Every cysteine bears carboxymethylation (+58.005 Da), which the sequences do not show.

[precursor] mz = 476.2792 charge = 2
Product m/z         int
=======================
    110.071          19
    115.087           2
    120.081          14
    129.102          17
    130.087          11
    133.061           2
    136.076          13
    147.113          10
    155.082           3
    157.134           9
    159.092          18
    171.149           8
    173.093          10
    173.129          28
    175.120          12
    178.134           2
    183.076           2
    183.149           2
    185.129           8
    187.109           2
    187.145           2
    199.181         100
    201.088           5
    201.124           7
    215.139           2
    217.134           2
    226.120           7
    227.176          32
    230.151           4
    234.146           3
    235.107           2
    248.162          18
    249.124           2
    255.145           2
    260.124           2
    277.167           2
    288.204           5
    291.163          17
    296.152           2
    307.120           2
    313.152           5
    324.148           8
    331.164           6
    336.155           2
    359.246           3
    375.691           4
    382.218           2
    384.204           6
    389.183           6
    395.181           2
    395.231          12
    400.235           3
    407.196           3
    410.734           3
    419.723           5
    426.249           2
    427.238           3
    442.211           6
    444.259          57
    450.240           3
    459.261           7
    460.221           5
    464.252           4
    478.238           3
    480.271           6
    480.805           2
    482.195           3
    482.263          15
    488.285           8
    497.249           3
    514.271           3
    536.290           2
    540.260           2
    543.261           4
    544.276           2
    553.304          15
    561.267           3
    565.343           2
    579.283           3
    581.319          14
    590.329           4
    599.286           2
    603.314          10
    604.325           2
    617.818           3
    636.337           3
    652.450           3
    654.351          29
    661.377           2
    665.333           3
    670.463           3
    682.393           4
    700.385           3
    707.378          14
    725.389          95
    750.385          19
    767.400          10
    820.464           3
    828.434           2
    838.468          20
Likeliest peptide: LLATASFTK
Probability: 0.99
Other possibilities: n/a
PTMs: none
Calculated mass: 950.5437 Da
Mass error: +0.2 ppm
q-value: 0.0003
Source protein: Protein ELYS (AHCTF1, Q8WYP5)
Location: 2084-2092
Observed mass: 950.544 Da
Residues whose order the peaks leave open: none
Ions assigned: {"120.081": "imm F", "129.102": "y_1-H2O", "130.087": "y_1-NH3", "147.113": "y_1", "155.082": "int(AT-H2O)", "157.134": "int(LA-CO)", "173.093": "int(AT)", "185.129": "int(LA)", "199.181": "a_2", "227.176": "b_2", "230.151": "y_2-H2O", "235.107": "int(SF)", "248.162": "y_2", "249.124": "int(FT)", "260.124": "int(TAS)", "331.164": "int(ATAS)", "336.155": "int(SFT)", "395.231": "y_3", "407.196": "int(TASF)", "410.734": "y_8-H2O²⁺", "464.252": "y_4-H2O", "482.263": "y_4", "553.304": "y_5", "636.337": "y_6-H2O", "654.351": "y_6", "707.378": "y_7-H2O", "725.389": "y_7", "820.464": "y_8-H2O", "838.468": "y_8"}

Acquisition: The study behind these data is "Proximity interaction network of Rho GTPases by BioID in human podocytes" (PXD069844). organism=Homo sapiens. Conditions of this sample: material: immortalized podocytes, streptavidin pulldown; treatment: BioID bait Rac1; genotype: wild type. The peptides result from digestion with trypsin. MS instrument: Orbitrap Fusion.